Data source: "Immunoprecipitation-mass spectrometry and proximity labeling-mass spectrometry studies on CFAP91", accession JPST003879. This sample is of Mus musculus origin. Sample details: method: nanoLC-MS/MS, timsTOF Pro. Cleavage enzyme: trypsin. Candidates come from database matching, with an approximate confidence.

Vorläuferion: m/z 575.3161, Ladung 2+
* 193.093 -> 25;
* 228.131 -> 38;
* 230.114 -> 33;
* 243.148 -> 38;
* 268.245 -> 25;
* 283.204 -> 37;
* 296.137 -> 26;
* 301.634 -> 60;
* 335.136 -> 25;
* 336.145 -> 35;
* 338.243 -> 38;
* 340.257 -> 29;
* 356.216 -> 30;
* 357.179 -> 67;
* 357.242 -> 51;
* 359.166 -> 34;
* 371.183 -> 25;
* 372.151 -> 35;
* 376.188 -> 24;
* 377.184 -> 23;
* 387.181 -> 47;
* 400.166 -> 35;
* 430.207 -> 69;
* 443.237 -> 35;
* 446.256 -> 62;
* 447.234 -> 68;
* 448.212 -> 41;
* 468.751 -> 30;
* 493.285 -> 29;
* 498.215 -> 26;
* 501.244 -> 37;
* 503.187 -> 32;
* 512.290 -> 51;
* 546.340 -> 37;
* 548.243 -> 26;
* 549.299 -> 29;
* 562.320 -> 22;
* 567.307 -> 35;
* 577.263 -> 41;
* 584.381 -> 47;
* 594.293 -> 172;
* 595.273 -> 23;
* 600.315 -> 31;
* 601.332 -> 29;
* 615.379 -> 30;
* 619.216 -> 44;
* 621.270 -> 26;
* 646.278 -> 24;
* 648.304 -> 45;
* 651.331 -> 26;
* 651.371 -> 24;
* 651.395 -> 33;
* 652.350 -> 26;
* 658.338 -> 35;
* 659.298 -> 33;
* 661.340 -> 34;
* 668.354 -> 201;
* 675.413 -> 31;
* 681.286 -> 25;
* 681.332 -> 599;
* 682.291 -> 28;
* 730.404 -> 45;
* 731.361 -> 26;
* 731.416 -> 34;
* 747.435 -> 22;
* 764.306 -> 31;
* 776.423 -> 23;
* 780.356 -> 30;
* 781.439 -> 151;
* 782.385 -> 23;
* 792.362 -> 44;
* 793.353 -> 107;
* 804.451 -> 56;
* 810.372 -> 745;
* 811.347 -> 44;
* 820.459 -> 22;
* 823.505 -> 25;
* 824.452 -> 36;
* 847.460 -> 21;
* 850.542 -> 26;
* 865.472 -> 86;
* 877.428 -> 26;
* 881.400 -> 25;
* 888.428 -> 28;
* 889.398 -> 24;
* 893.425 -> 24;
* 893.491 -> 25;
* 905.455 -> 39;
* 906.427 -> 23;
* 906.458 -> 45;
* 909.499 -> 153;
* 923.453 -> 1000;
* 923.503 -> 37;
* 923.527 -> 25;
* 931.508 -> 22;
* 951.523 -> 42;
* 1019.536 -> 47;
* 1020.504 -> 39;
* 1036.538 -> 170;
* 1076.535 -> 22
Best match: ILLESFASNR [very high]
Formula: C51H84N14O16
Explained intensity: 51%
Cleavages seen: 7 of 9
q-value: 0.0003
Source protein: ATP-dependent RNA helicase TDRD9 (Tdrd9, Q14BI7)
Order not shown by the fragments: S8-R10
Matched peaks:
m/z 923.453: y8
m/z 810.372: y7
m/z 681.332: y6
m/z 594.293: y5
m/z 1036.538: y9
m/z 793.353: y7-NH3
m/z 430.207: y4-NH3
m/z 447.234: y4
m/z 1019.536: y9-NH3
m/z 906.458: y8-H2O 13C
m/z 792.362: y7-H2O
m/z 577.263: y5-NH3
m/z 905.455: y8-H2O
m/z 359.166: y3-NH3
m/z 356.216: int. LLE
m/z 340.257: b3
m/z 376.188: y3
m/z 906.427: y8-NH3